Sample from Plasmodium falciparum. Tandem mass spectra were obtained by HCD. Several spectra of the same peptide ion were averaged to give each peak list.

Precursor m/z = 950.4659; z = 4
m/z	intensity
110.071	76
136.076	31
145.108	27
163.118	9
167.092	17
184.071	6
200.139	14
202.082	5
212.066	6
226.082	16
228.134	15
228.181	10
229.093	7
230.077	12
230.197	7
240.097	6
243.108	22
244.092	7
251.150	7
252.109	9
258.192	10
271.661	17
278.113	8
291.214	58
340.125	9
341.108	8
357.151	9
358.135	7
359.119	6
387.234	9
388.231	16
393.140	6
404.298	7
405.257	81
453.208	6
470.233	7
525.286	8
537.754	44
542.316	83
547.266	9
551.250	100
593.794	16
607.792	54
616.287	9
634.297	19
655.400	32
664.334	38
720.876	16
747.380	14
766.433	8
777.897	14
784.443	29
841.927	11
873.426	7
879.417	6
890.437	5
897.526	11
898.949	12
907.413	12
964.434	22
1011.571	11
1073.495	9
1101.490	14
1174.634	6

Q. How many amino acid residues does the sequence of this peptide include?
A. 29 residues in total.

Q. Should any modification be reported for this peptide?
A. Yes. What should be reported: an iTRAQ 4-plex tag on the N-terminus, carbamidomethylation on C3, carbamidomethylation on C6 and an iTRAQ 4-plex tag on K29.

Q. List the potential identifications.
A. [+144.1021]-IEC[+57.0215]SLC[+57.0215]GHLLLNQNIDNEQNDYNIEIHNK[+144.1021]
Chance of being right: 0.99

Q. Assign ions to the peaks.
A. 110.071 [imm(H)], 136.076 [imm(Y)], 145.108 [whole tag], 200.139 [internal LN-CO], 202.082 [internal DN-CO], 226.082 [internal NE-H2O], 228.134 [internal LN], 230.077 [internal DN], 230.197 [a1], 243.108 [internal NQ], 244.092 [internal NE], 251.150 [internal HL], 252.109 [internal HN], 258.192 [b1], 271.661 [y3++], 278.113 [internal YN], 291.214 [y1], 341.108 [internal DNE-H2O], 357.151 [internal NQN], 358.135 [internal QND], 359.119 [internal DNE], 387.234 [b2], 388.231 [y2-NH3], 393.140 [internal NDY], 405.257 [y2], 470.233 [internal LNQN], 525.286 [y3-NH3], 542.316 [y3], 547.266 [b3], 551.250 [b8++], 607.792 [b9++], 616.287 [b4-H2O], 634.297 [b4], 655.400 [y4], 664.334 [b10++], 720.876 [b11++], 747.380 [b5], 766.433 [y5-H2O], 777.897 [b12++], 784.443 [y5], 841.927 [b13++], 879.417 [y13-NH3++], 890.437 [b14-NH3++], 897.526 [y6], 898.949 [b14++], 907.413 [b6], 964.434 [b7], 1011.571 [y7], 1073.495 [a8], 1101.490 [b8], 1174.634 [y8]

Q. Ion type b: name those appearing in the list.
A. b1, b2, b3, b4, b5, b6, b7, b8, b9, b10, b11, b12, b13 and b14.

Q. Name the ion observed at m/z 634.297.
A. It is b4 at m/z 634.297: the first 4 residues (IECS), charge 1+.

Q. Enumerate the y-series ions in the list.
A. y1, y2, y3, y4, y5, y6, y7 and y8.